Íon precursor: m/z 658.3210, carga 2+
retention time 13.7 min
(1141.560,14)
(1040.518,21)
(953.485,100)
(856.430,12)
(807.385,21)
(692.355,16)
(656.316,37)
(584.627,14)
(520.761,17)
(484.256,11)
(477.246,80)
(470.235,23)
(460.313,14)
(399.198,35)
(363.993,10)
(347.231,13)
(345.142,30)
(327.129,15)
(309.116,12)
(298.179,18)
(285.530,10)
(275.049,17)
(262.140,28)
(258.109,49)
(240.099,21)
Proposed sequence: SSTSPK[Lactyl]WAHDK
Confidence in the match: leaning, 75%
Matched peaks: 258.109 -> b3-18, 262.140 -> y2, 345.142 -> b4-18, 399.198 -> y3, 470.235 -> y4, 477.246 -> y7(2+), 484.256 -> internal PK[Lactyl]W, 520.761 -> y8(2+), 656.316 -> y5, 692.355 -> internal PK[Lactyl]WAH, 856.430 -> y6, 953.485 -> y7, 1040.518 -> y8, 1141.560 -> y9

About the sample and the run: organism=Homo sapiens. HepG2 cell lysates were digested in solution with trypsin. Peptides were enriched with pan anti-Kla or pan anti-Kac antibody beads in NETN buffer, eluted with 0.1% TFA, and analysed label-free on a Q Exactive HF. Recorded for this sample: strain: HepG2; material: cells; health: hepatoblastoma; genotype: SIRT1 knockout; extract: lysine lactylation peptide enrichment (pan anti-Kla). Enzyme used for proteolysis: trypsin. The peptide ions were fragmented by HCD; the mass spectrometer was Q Exactive HF.